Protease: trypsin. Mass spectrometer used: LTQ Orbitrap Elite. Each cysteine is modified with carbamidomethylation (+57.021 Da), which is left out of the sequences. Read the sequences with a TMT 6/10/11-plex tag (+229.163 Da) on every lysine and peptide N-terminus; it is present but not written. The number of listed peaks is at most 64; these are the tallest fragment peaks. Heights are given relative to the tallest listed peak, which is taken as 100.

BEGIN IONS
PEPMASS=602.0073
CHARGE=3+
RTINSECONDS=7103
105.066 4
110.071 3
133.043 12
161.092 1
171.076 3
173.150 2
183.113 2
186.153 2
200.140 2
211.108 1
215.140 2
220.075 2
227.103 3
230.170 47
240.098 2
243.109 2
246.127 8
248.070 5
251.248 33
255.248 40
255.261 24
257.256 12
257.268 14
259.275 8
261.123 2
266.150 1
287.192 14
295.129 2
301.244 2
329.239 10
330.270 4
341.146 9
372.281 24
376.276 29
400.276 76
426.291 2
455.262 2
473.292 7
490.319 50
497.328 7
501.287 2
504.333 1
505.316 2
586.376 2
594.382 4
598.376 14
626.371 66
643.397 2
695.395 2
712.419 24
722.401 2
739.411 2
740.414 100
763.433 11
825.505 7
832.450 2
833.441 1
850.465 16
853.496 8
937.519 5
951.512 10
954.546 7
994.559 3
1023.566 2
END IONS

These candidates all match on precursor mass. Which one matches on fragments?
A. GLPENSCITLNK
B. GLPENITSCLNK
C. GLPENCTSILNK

The answer is B.

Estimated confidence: high
Ions assigned: 740.414 b5; 400.276 b2; 626.371 b4; 490.319 y2; 230.170 whole tag; 376.276 y1; 712.419 a5; 372.281 a2; 850.465 y5; 287.192 b1; 598.376 a4; 133.043 imm. C(cam); 763.433 y4; 951.512 y6; 341.146 int(PEN); 853.496 b6; 825.505 a6; 473.292 y2-17; 497.328 b3; 954.546 b7; 937.519 b7-17; 248.070 int(SC); 227.103 int(PE); 1023.566 b8-18; 586.376 y3-17; 722.401 b5-18; 215.140 int(IT); 832.450 y5-18; 220.075 int(SC-28); 833.441 y5-17